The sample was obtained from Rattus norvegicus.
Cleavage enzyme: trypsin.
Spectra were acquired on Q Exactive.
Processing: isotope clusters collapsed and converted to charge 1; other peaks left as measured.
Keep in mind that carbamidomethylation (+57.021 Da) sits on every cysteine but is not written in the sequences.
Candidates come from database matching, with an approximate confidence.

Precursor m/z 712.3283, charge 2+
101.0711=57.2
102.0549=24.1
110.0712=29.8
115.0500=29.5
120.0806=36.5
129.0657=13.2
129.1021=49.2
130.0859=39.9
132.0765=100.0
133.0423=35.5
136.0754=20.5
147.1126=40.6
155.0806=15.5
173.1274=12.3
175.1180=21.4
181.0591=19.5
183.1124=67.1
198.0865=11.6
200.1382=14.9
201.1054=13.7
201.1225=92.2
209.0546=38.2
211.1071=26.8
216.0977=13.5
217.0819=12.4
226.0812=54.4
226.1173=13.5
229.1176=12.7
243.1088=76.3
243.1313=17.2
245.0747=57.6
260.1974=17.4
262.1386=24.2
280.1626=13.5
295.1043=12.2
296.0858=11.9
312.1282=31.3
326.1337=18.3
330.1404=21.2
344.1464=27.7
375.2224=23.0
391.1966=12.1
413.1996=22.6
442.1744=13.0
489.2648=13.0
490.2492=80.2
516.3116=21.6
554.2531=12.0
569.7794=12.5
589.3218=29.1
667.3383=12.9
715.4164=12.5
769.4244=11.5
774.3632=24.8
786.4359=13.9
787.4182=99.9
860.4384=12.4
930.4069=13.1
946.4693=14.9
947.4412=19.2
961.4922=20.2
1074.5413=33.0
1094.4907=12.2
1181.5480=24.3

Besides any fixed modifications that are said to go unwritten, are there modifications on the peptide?
Yes - deamidation on N9.

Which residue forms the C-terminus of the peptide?
Lysine [K].

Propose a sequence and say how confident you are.
NQSFCPTVN[+0.9840]LDK
How sure: 98%
Other possibilities: n/a

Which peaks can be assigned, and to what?
101.07  Q immonium
120.08  F immonium
129.10  y1-H2O
130.09  y1-NH3
133.04  C(cam) immonium
147.11  y1
226.08  b2-NH3
243.11  b2
262.14  y2
312.13  b3-H2O
330.14  b3
344.15  internal-N[+0.9840]LD
375.22  y3
413.20  internal-PTVN[+0.9840]
490.25  y4
589.32  y5
787.42  y7
947.44  y8
1181.55  y10

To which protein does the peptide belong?
Large ribosomal subunit protein uL15 (Rpl27a, P18445), residues 66 to 77 (not unique: other genes encoding it, 5).

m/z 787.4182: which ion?
The ion at m/z 787.4182 is y7, corresponding to the last 7 residues (PTVNLDK), charge 1+.

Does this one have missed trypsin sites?
Zero missed sites.

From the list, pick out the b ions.
b2 and b3.